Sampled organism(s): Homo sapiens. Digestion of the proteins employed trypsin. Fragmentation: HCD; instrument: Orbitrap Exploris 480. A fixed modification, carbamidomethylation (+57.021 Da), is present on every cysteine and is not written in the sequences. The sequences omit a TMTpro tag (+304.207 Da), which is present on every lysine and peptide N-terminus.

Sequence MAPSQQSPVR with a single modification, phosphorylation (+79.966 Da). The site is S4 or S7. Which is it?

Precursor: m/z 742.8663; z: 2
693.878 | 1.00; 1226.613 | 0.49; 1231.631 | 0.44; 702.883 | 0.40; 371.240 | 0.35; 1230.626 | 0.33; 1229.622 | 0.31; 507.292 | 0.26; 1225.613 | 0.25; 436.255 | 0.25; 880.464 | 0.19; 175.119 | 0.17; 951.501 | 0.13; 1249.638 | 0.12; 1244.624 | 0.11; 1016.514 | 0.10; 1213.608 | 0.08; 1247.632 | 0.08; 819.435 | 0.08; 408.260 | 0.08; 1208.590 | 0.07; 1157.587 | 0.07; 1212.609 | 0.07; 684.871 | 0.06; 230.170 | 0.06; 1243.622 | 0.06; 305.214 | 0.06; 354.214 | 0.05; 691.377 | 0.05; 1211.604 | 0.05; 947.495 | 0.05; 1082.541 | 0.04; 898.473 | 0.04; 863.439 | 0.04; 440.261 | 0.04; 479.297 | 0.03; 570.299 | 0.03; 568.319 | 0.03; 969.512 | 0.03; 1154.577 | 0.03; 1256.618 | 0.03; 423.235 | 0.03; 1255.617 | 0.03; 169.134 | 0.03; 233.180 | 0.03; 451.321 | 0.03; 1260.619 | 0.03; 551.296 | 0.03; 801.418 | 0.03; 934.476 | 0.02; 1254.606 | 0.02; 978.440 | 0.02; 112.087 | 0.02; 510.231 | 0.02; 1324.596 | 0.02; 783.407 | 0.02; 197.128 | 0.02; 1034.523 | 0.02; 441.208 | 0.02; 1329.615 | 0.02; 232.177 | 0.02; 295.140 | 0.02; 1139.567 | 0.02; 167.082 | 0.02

Supporting ion data: b4 at 691.377, b5 at 819.435 and b6 at 947.495. Fit: S7, not S4. The site of modification is S7; the peptide is MAPSQQS[Phospho]PVR.

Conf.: 99%
Annotation: parent-H3PO4 2+ at 693.878, y3 at 371.240, b2 at 507.292, b1 at 436.255, y8-H3PO4 at 880.464, y1 at 175.119, y9-H3PO4 at 951.501, b7-H3PO4 at 1016.514, b5 at 819.435, a1 at 408.260, cleaved tag at 305.214, y3-NH3 at 354.214, b4 at 691.377, b6 at 947.495, y4-H3PO4 at 440.261, a2 at 479.297, y5-H3PO4 at 568.319, int. PV-CO at 169.134, b5-H2O at 801.418, y8 at 978.440, immonium R-NH3 at 112.087, y7-H3PO4 at 783.407, int. PV at 197.128, int. PSQQ at 441.208